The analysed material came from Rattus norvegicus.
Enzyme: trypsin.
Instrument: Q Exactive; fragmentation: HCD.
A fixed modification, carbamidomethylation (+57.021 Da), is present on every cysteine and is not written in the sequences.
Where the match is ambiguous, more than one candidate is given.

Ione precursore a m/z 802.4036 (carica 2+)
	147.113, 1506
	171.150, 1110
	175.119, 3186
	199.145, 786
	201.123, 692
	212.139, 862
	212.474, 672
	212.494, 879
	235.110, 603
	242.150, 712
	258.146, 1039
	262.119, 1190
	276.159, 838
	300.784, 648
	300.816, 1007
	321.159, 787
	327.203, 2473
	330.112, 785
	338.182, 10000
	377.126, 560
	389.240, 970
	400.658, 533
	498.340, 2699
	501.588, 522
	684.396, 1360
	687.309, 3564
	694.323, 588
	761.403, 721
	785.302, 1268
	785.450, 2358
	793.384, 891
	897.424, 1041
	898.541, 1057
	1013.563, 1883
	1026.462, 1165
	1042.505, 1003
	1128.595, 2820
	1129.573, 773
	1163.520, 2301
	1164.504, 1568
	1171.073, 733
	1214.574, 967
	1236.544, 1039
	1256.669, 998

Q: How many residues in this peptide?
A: It has 14 residues.

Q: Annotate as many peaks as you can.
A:
175.12 → y1
498.34 → y4
684.40 → y6
785.45 → y7
898.54 → y8
1013.56 → y9
1128.60 → y10
1256.67 → y11
330.11 → b3-H2O
793.38 → parent-H2O++

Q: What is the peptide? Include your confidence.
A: EAM[Oxidation]KDDITGEPLIR [confident]

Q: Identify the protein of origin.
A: Adenylate kinase 2, mitochondrial (Ak2, P29410), residues 161 to 174.

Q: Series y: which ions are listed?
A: y1, y4, y6, y7, y8, y9, y10 and y11.

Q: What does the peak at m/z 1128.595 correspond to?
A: What appears at m/z 1128.595 is y10, namely the last 10 residues (DDITGEPLIR), charge 1+.